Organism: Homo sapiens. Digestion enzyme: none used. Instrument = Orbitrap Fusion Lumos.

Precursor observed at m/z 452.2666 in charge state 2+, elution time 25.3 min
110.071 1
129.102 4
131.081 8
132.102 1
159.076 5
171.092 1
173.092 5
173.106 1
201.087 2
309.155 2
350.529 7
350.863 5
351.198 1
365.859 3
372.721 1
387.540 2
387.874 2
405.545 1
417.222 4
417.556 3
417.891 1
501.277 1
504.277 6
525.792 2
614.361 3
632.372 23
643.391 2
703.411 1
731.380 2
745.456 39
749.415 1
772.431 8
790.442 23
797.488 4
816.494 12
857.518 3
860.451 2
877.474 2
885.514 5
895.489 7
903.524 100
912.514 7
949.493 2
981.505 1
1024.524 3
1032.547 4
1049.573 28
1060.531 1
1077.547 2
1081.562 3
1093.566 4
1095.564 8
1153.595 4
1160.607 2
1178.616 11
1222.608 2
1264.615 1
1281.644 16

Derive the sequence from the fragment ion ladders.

Precursor: m/z 452.2666; charge: 2+; neutral mass: 902.519 Da.

y ions: C-terminus first, starting mass water plus a proton (19.018):
y1 132.102: +113.084 = L/I
y? 504.277: +372.175 = perhaps W + W
y? 632.372: +128.095 = K
y? 745.456: +113.084 = L/I
y? 816.494: +71.038 = A
From the final y ion to the full peptide (MH+): 87.03 = S

With a proton (1.007) as the starting point, the b ladder from the N-terminus reads:
b2 159.076: +158.069 = a gap that may be A + S, or G + T (this step gives no order)
b? 643.391: +484.315 = a stretch of undetermined residues
b? 772.431: +129.040 = E
How far from the last b ion to MH+ minus water? 113.08 = L/I

Between the cleavages of b 643.391 and y 504.277, by the precursor mass: 243.13 = a gap that may be D + K, or R + S (this step gives no order)

So far the sequence reads SALK<gap 243.13>EL, with masses in place of the unread parts. Mass does not tell L from I, so L stands for either.

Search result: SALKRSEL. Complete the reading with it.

Gap 243.13 -> RS (243.133)
Its calculated mass is 902.519 Da, and the precursor gives 902.519.

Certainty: 99%
Fragment matches: a2 (131.081), y1 (132.102), b2 (159.076), int KRSE (501.277), y4 (504.277), y5-H2O (614.361), y5 (632.372), b6 (643.391), y6 (745.456), b7 (772.431), y7 (816.494), parent (903.524)